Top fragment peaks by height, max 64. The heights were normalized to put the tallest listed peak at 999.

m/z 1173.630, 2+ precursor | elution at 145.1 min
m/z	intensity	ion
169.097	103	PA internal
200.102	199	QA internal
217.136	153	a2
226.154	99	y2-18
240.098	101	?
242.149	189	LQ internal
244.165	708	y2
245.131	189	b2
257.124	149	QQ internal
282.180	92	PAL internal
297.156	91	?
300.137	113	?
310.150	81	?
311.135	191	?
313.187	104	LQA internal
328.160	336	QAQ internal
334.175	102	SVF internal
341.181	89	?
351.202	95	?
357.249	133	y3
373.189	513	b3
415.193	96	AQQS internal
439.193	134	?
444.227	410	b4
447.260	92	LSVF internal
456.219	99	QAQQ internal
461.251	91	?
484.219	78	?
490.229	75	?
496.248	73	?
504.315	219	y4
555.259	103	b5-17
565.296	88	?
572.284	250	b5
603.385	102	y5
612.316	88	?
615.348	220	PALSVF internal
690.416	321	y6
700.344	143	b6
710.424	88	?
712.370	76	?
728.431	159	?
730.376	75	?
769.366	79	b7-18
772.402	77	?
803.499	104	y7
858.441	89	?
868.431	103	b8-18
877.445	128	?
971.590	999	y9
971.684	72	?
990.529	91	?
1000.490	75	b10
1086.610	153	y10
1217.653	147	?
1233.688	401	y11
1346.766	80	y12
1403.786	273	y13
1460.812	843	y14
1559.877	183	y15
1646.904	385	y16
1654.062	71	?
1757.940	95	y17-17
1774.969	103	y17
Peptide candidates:
1. MLQAQQSVGGIFDPALSVFLPK, probability 99%
Mods: none
Chemical formula: C108H172N26O30S
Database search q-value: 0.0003
From protein: Desmoplakin b (LOC115591463, A0A671W225)
Location: 3801-3822
Organism: Sparus aurata
Neutral mass: 2345.245 Da

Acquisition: Organism: Sparus aurata. The digesting enzyme was trypsin. The measurements were made on Q Exactive.